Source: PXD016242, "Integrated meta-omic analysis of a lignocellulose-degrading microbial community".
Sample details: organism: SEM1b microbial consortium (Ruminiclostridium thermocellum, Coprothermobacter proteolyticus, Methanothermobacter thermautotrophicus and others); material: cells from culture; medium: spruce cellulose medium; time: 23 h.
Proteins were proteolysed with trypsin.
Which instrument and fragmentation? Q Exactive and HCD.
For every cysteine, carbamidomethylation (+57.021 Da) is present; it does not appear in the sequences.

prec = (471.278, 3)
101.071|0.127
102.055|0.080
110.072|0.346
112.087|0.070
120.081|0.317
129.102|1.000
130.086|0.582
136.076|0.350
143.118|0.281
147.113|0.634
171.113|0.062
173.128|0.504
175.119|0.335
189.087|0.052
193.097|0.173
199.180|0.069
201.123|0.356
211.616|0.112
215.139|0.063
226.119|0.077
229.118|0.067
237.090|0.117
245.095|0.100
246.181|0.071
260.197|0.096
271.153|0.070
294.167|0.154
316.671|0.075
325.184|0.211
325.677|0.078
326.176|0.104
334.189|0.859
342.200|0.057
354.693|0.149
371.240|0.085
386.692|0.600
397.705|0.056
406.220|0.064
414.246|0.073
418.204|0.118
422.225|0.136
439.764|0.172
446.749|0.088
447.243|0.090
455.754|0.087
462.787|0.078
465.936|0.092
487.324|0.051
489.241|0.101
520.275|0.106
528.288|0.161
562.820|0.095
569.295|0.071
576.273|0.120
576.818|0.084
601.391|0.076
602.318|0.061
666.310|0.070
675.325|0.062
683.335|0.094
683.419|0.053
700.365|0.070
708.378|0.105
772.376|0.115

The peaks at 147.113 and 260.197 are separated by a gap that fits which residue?
The interval measures 113.084 and matches leucine or isoleucine (L/I), residue mass 113.084.

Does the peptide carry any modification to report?
No, none.

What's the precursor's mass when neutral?
Taking the proton mass 1.00728 off the m/z and then multiplying by 3 gives 1410.812 Da.

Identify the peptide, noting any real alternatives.
RHQFNKVELIK (prob. 0.99)

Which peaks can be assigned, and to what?
147.113 y1, 260.197 y2, 601.391 y5, 294.167 b2, 422.225 b3, 211.616 b3++, 569.295 b4, 683.335 b5, 406.220 b6++, 455.754 b7++, 520.275 b8++, 576.818 b9++, 129.102 y1-H2O, 130.086 y1-NH3, 666.310 b5-NH3, 397.705 b6-NH3++, 446.749 b7-H2O++, 447.243 b7-NH3++, 342.200 VEL internal, 101.071 imm(Q), 102.055 imm(E), 110.072 imm(H), 112.087 imm(R-NH3), 120.081 imm(F)

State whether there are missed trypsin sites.
2 found, after R1 and K6.

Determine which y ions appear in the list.
y1, y2 and y5.